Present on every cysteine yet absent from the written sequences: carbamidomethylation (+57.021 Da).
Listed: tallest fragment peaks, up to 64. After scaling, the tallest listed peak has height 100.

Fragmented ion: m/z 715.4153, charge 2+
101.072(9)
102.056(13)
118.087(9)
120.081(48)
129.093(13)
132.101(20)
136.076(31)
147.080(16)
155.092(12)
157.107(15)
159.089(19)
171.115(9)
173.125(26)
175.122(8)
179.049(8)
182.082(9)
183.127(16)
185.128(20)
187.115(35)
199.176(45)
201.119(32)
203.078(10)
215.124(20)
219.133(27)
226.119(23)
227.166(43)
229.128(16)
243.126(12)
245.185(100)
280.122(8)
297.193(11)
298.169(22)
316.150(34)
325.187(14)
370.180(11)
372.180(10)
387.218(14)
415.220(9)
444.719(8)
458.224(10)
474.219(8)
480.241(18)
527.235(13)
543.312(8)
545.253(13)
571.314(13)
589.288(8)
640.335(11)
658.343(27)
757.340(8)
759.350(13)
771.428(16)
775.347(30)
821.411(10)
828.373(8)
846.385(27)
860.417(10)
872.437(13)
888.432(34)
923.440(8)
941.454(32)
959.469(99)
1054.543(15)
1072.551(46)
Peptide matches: {"LSDVSSGELALIIL": "90%"}
Mods: none
Monoisotopic mass: 1428.8076 Da
Bonds covered: 9 of 13
Protein match: Transcobalamin-1 (TCN1, P20061)
Location: 87-100
Organism: Homo sapiens
Termini: one end was not made by the enzyme
Peak identities: 132.101 [y1], 245.185 [y2], 316.150 [b3], 415.220 [b4], 589.288 [b6], 775.347 [b8], 888.432 [b9], 959.469 [b10], 1072.551 [b11], 757.340 [b8-H2O], 941.454 [b10-H2O], 1054.543 [b11-H2O], 102.056 [imm(E)]

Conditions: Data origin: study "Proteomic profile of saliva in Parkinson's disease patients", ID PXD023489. Sample origin: Homo sapiens. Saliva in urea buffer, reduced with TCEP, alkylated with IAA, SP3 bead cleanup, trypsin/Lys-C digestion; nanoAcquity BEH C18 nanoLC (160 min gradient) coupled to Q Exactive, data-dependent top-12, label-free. Experimental condition: material: saliva. Proteolysis was carried out with trypsin. Spectra from Q Exactive.